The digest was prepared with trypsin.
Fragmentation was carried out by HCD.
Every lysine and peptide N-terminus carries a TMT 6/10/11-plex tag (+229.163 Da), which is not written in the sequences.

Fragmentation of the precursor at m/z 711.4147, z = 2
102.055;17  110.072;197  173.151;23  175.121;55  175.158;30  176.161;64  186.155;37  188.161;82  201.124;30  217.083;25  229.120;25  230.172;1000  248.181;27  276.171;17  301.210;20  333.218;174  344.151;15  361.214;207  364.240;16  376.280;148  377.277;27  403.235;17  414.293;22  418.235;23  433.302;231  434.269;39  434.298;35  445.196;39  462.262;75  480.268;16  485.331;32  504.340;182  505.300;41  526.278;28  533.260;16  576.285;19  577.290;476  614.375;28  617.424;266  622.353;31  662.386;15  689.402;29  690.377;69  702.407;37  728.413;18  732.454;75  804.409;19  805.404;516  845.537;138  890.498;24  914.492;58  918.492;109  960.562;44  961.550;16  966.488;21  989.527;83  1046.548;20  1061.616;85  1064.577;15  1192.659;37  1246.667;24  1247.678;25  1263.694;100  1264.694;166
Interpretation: MTDLDLAGK [almost certain]
Modified residues: only the fixed ones; Calculated monoisotopic mass: 1420.8001 Da; Precursor error: +10.3 ppm; Explained intensity: 74%; Bond coverage: 8 of 8; Order not fixed by the main ion series: none
Labelled peaks: [(376.280, "y(1)"), (433.302, "y(2)"), (504.340, "y(3)"), (617.424, "y(4)"), (732.454, "y(5)"), (845.537, "y(6)"), (960.562, "y(7)"), (1061.616, "y(8)"), (361.214, "b(1)"), (462.262, "b(2)"), (577.290, "b(3)"), (690.377, "b(4)"), (805.404, "b(5)"), (918.492, "b(6)"), (989.527, "b(7)"), (1046.548, "b(8)"), (333.218, "a(1)"), (434.269, "a(2)"), (890.498, "a(6)"), (702.407, "precursor-H2O²⁺"), (201.124, "internal-DL-CO"), (217.083, "internal-TD"), (229.120, "internal-DL"), (344.151, "internal-DLD"), (445.196, "internal-TDLD"), (230.172, "whole tag")]